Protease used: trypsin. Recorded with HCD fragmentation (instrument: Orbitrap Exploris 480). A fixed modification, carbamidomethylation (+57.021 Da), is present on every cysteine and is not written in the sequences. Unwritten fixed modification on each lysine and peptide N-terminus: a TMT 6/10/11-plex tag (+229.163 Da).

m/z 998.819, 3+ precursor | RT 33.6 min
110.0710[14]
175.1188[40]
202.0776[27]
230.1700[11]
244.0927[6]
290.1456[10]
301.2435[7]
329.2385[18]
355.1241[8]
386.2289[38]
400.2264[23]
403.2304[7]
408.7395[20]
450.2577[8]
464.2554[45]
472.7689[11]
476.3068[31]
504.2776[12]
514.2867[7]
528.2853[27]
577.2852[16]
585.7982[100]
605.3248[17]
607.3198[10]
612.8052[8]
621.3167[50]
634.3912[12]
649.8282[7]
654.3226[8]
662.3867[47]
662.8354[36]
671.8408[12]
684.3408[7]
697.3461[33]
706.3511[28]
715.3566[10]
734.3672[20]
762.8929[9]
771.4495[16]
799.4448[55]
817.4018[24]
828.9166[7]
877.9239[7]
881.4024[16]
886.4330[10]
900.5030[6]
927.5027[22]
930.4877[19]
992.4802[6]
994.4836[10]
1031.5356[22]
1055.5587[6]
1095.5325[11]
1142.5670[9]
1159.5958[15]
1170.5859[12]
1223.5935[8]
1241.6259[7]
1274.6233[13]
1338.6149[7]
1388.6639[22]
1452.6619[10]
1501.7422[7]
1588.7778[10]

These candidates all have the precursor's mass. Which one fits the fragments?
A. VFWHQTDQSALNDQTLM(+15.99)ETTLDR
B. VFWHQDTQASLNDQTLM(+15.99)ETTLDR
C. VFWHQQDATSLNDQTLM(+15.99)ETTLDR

C
Looking at matched b and y ions, we get 22 for A, 23 for B and 29 for C.

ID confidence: very high
Fragment matches: 110.0710 is immonium H; 175.1188 is y1; 230.1700 is intact tag; 244.0927 is internal QD; 290.1456 is y2; 301.2435 is a1; 329.2385 is b1; 400.2264 is b4^2; 403.2304 is y3; 464.2554 is b5^2; 476.3068 is b2; 504.2776 is y4; 528.2853 is b6^2; 577.2852 is b7-NH3^2; 585.7982 is b7^2; 605.3248 is y5; 612.8052 is b8-NH3^2; 621.3167 is b8^2; 634.3912 is a3; 662.3867 is b3; 662.8354 is b9-H2O^2; 671.8408 is b9^2; 706.3511 is b10-H2O^2; 715.3566 is b10^2; 734.3672 is y6; 762.8929 is b11-H2O^2; 771.4495 is a4; 799.4448 is b4; 817.4018 is y7-CH4SO; 828.9166 is b12^2; 877.9239 is b13-NH3^2; 881.4024 is y7; 886.4330 is b13^2; 927.5027 is b5; 930.4877 is y8-CH4SO; 992.4802 is b15-NH3^2; 994.4836 is y8; 1031.5356 is y9-CH4SO; 1055.5587 is b6; 1095.5325 is y9; 1159.5958 is y10-CH4SO; 1170.5859 is b7; 1223.5935 is y10; 1241.6259 is b8; 1274.6233 is y11-CH4SO; 1338.6149 is y11; 1388.6639 is y12-CH4SO; 1452.6619 is y12; 1501.7422 is y13-CH4SO; 1588.7778 is y14-CH4SO